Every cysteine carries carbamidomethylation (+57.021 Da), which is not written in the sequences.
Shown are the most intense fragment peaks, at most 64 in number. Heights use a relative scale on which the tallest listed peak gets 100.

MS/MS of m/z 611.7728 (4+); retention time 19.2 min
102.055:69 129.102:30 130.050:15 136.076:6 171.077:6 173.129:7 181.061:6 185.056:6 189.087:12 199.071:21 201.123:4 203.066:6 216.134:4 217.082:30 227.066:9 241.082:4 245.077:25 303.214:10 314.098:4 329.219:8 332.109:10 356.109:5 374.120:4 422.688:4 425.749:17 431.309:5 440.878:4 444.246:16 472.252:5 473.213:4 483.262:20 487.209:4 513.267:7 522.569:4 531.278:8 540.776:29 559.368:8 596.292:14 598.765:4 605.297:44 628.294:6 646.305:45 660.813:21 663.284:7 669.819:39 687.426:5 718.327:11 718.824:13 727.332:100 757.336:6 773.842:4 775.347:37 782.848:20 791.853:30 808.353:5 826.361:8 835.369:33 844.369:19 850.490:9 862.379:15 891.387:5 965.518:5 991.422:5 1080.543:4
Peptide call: KSLDSDESEDEEDDYQQKRK
Estimated confidence: secure
Precursor error: -0.1 ppm
Intensity explained: 92%
From protein: 28 kDa heat- and acid-stable phosphoprotein (PDAP1, Q13442)
Protein positions: 56-75
Stretches of unproven order: K1-S2, R19-K20
Marked peaks:
| m/z | ion |
|---|---|
| 303.214 | y2 |
| 431.309 | y3 |
| 559.368 | y4 |
| 687.426 | y5 |
| 850.490 | y6 |
| 425.749 | y6^2+ |
| 965.518 | y7 |
| 483.262 | y7^2+ |
| 1080.543 | y8 |
| 540.776 | y8^2+ |
| 605.297 | y9^2+ |
| 669.819 | y10^2+ |
| 727.332 | y11^2+ |
| 791.853 | y12^2+ |
| 835.369 | y13^2+ |
| 216.134 | b2 |
| 329.219 | b3 |
| 444.246 | b4 |
| 531.278 | b5 |
| 646.305 | b6 |
| 775.347 | b7 |
| 862.379 | b8 |
| 991.422 | b9 |
| 129.102 | y1-18 |
| 596.292 | y9-18^2+ |
| 660.813 | y10-18^2+ |
| 718.327 | y11-18^2+ |
| 718.824 | y11-17^2+ |
| 782.848 | y12-18^2+ |
| 826.361 | y13-18^2+ |
| 513.267 | b5-18 |
| 628.294 | b6-18 |
| 757.336 | b7-18 |
| 844.369 | b8-18 |
| 422.688 | b8-18^2+ |
| 487.209 | b9-18^2+ |
| 173.129 | int. SL-28 |
| 185.056 | int. DS-18 |
| 189.087 | int. ES-28 |
| 199.071 | int. ES-18 |
| 201.123 | int. SL |
| 203.066 | int. DS |
| 217.082 | int. ES |
| 227.066 | int. DE-18 |
| 245.077 | int. DE |
| 314.098 | int. SDE-18 |
| 332.109 | int. SDE |
| 356.109 | int. EDE-18 |
| 374.120 | int. EDE |
| 102.055 | imm E |
| 136.076 | imm Y |

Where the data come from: Biological source: Homo sapiens. The sample: strain: K562; material: cytoplasmic fraction; extract: total protein; method: nanoLC-MS/MS Q Exactive Plus, data-dependent. The protease here was trypsin. Fragmented using HCD.